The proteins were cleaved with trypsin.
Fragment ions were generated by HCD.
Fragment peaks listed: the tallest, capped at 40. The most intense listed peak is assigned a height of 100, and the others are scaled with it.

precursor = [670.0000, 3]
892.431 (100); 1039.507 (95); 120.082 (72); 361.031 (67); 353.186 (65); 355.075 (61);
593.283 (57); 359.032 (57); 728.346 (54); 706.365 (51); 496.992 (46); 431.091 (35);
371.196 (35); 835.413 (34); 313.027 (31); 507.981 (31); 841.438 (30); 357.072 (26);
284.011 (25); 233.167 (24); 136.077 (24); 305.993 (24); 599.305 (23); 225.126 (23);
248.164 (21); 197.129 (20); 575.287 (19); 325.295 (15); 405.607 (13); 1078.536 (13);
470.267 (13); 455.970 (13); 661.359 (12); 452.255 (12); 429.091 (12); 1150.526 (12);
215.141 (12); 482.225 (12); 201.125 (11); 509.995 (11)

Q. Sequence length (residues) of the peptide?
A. 17 amino acid residues.

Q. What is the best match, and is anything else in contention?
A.
- ELQVEEIQFGELSEETK	almost certain

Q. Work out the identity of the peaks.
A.
m/z 120.082: Imm-F
m/z 201.125: int(LS)
m/z 215.141: a2
m/z 225.126: b2-H2O
m/z 248.164: y2
m/z 353.186: b3-H2O
m/z 371.196: b3
m/z 452.255: b4-H2O
m/z 470.267: b4
m/z 575.287: y10-H2O++
m/z 593.283: y5
m/z 599.305: b5
m/z 706.365: y6
m/z 728.346: b6
m/z 835.413: y7
m/z 841.438: b7
m/z 892.431: y8
m/z 1039.507: y9
m/z 1150.526: y10-NH3

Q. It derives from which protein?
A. Ankyrin repeat, SAM and basic leucine zipper domain-containing protein 1 (ASZ1, Q8WWH4), residues 332 to 348.

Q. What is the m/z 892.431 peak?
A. For m/z 892.431, the assignment is y8: the last 8 residues (GELSEETK), charge 1+.

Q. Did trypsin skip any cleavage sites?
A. Missed sites: 0.